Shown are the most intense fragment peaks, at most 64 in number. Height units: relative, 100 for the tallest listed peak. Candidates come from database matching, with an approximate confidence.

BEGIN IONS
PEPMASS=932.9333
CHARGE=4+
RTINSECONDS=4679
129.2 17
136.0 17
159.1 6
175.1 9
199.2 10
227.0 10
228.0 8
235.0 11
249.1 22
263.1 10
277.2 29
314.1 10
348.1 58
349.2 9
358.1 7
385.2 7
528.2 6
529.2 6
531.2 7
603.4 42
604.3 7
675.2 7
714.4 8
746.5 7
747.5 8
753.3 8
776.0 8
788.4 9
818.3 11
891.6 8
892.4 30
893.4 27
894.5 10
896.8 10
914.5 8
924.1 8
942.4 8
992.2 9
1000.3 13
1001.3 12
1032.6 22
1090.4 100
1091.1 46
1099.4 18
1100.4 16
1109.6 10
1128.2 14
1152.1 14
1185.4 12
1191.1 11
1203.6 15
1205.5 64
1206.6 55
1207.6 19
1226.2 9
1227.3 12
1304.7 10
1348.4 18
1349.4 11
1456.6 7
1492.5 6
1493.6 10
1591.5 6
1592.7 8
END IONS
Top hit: IYALPEMSEEDGYKVADLEVKYGEMDGYSAEAR [probable, 90%]
Mods: none | Theoretical neutral mass: 3727.6910 Da | Error: +3.5 ppm | Share of listed intensity explained: 35% | Bond coverage: 10 of 32 | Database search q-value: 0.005 | Observed mass: 3727.704 Da
Marked peaks:
m/z 136.0: Imm-Y
m/z 175.1: y1+
m/z 249.1: a2+
m/z 277.2: b2+
m/z 348.1: b3+
m/z 358.1: y3-NH3+
m/z 675.2: y12++
m/z 753.3: y7+
m/z 818.3: b7+
m/z 942.4: y25+++
m/z 1090.4: y29+++
m/z 1128.2: y10+ or y30+++
m/z 1185.4: y11+
m/z 1191.1: b21++
m/z 1226.2: y22++
m/z 1348.4: y12+
m/z 1349.4: y12+ isotope
m/z 1456.6: y26++

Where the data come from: Digestion protease: trypsin. The instrument was Orbitrap Fusion, and the fragmentation method was HCD. MS2 resolution: low (0.5 m/z tolerance).